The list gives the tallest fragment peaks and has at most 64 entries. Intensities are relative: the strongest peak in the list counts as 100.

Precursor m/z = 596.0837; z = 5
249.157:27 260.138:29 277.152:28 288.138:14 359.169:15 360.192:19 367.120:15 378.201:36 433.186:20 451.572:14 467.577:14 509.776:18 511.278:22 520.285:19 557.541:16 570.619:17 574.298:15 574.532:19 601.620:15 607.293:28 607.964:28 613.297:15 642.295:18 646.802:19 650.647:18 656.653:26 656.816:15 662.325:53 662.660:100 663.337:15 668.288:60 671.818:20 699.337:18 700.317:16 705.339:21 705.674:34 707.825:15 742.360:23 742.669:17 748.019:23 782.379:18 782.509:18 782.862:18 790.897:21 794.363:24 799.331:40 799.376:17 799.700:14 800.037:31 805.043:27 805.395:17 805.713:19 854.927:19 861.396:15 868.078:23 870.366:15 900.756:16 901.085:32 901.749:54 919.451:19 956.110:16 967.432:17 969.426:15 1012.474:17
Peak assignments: 668.288: y5 | 799.331: y6 | 870.366: y7 | 967.432: y8 | 790.897: y13++ | 854.927: y14++ | 919.451: y15++ | 613.297: y15+++ | 662.325: y16+++ | 705.339: y17+++ | 748.019: y18+++ | 805.043: y20+++ | 900.756: y22+++ | 277.152: b2 | 378.201: b3 | 782.379: y13-NH3++ | 360.192: b3-H2O | 249.157: a2 | 662.660: y16+++ iso1 | 705.674: y17+++ iso1 | 901.085: y22+++ iso1
Proposed sequence: IYTWGNQEFEQSKRKNPAMYENDK (near certain, 99%)
Formula: C131H194N36O42S
Calculated mass: 2975.3872 Da
Cleavages seen: 13 of 23
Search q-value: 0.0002
Taxon: Mus musculus
Neutral mass: 2975.382 Da
Order not fixed by the main ion series: I1-Y2, G5-N6, S12-N16, Y20-K24

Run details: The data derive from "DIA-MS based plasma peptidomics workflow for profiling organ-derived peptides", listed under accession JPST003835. The sample is from Mus musculus. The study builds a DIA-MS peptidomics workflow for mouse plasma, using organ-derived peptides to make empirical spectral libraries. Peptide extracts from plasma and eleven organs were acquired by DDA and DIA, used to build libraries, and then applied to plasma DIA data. Sample details: material: kidney; extract: endogenous peptide extract. Enzyme: none (no digestion step). Spectrometer: timsTOF HT.